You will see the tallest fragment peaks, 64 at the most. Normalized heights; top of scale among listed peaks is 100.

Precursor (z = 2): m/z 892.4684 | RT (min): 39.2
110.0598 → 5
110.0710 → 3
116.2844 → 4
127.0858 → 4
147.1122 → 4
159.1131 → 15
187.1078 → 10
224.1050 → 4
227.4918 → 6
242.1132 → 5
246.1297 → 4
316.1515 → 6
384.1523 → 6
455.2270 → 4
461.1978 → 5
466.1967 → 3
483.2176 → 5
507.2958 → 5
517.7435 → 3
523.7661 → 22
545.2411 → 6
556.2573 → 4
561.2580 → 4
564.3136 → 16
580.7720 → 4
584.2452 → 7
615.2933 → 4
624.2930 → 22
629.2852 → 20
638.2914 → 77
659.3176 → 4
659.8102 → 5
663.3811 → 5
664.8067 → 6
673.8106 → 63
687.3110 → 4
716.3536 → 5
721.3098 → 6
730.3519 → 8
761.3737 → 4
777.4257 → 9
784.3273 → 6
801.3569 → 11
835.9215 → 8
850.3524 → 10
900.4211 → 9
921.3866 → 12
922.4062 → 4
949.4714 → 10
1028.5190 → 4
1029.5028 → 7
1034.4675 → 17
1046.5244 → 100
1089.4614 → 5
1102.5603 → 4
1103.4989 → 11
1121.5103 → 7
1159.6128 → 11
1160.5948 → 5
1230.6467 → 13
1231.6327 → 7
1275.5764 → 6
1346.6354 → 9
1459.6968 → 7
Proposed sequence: IPVEDKDLINTANWR
Est. probability: 0.90
Modifications: none
From protein: Desmocollin-3 (DSC3, Q28060)
Residues: 375-389
Protein's organism: Bos taurus
Neutral mass: 1782.922 Da
Marked peaks:
110.0598 → 5 (unknown)
110.0710 → 3 (unknown)
116.2844 → 4 (unknown)
127.0858 → 4 (unknown)
147.1122 → 4 (unknown)
159.1131 → 15 (unknown)
187.1078 → 10 (unknown)
224.1050 → 4 (unknown)
227.4918 → 6 (unknown)
242.1132 → 5 (unknown)
246.1297 → 4 (unknown)
316.1515 → 6 (unknown)
384.1523 → 6 (unknown)
455.2270 → 4 (unknown)
461.1978 → 5 (unknown)
466.1967 → 3 (unknown)
483.2176 → 5 (unknown)
507.2958 → 5 (unknown)
517.7435 → 3 (unknown)
523.7661 → 22 (unknown)
545.2411 → 6 (unknown)
556.2573 → 4 (unknown)
561.2580 → 4 (unknown)
564.3136 → 16 (unknown)
580.7720 → 4 (unknown)
584.2452 → 7 (unknown)
615.2933 → 4 (unknown)
624.2930 → 22 (unknown)
629.2852 → 20 (unknown)
638.2914 → 77 (unknown)
659.3176 → 4 (unknown)
659.8102 → 5 (unknown)
663.3811 → 5 (unknown)
664.8067 → 6 (unknown)
673.8106 → 63 (unknown)
687.3110 → 4 (unknown)
716.3536 → 5 (unknown)
721.3098 → 6 (unknown)
730.3519 → 8 (unknown)
761.3737 → 4 (y6)
777.4257 → 9 (unknown)
784.3273 → 6 (unknown)
801.3569 → 11 (unknown)
835.9215 → 8 (y14^2+)
850.3524 → 10 (unknown)
900.4211 → 9 (unknown)
921.3866 → 12 (unknown)
922.4062 → 4 (unknown)
949.4714 → 10 (unknown)
1028.5190 → 4 (unknown)
1029.5028 → 7 (unknown)
1034.4675 → 17 (unknown)
1046.5244 → 100 (unknown)
1089.4614 → 5 (unknown)
1102.5603 → 4 (y9)
1103.4989 → 11 (unknown)
1121.5103 → 7 (unknown)
1159.6128 → 11 (unknown)
1160.5948 → 5 (unknown)
1230.6467 → 13 (y10)
1231.6327 → 7 (unknown)
1275.5764 → 6 (unknown)
1346.6354 → 9 (unknown)
1459.6968 → 7 (unknown)

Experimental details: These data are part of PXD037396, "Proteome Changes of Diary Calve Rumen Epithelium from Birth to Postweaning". This one is from Bos taurus. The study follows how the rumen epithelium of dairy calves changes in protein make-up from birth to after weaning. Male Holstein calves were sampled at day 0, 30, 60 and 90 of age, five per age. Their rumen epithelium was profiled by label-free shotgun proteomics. Sample conditions: strain: Holstein; material: rumen epithelium. The protein sample was treated with trypsin for digestion. MS instrument: Q Exactive HF | fragmentation: HCD.